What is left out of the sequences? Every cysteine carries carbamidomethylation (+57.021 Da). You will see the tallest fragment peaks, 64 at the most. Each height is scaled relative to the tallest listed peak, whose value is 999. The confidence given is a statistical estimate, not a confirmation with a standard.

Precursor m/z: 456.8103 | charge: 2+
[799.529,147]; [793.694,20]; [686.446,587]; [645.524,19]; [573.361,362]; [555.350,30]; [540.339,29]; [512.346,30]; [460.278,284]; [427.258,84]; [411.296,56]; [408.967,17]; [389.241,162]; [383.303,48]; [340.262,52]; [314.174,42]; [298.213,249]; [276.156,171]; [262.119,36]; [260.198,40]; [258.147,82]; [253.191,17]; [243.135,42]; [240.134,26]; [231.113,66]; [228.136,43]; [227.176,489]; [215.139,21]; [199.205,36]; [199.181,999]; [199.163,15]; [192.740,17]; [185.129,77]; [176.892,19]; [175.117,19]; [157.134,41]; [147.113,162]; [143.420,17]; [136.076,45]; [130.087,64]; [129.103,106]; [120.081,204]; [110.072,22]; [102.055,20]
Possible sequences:
* LLILALEK [99%]
Elemental formula: C44H81N9O11; Error: +0.5 ppm; Cleavages seen: 7 of 7; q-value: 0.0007; Observed mass: 911.606 Da
Labelled peaks: {"a2": 199.181, "y6": 686.446, "b2": 227.176, "y5": 573.361, "y4": 460.278, "internal ILA": 298.213, "y2": 276.156, "y3": 389.241, "y1": 147.113, "y7": 799.529, "y1-H2O": 129.103, "internal LALE": 427.258, "y2-H2O": 258.147, "internal LA": 185.129, "y1-NH3": 130.087, "internal LILA": 411.296, "b3": 340.262, "internal LE": 243.135, "internal ALE": 314.174, "internal LA-CO": 157.134, "y5-H2O": 555.350, "internal LE-CO": 215.139, "E immonium": 102.055}

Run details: The study characterises S-adenosylmethionine synthetase (PfSAMS) of Plasmodium falciparum with a conditional knockdown and proximity-dependent biotin identification (BioID). Parasite lines expressing PfSAMS fused to GFP-BirA were biotin-labelled, and biotinylated proteins from schizonts or gametocytes were enriched on streptavidin and compared with controls to define the PfSAMS interaction network. Enzymatic digestion was performed using trypsin. Fragment ions were generated by HCD.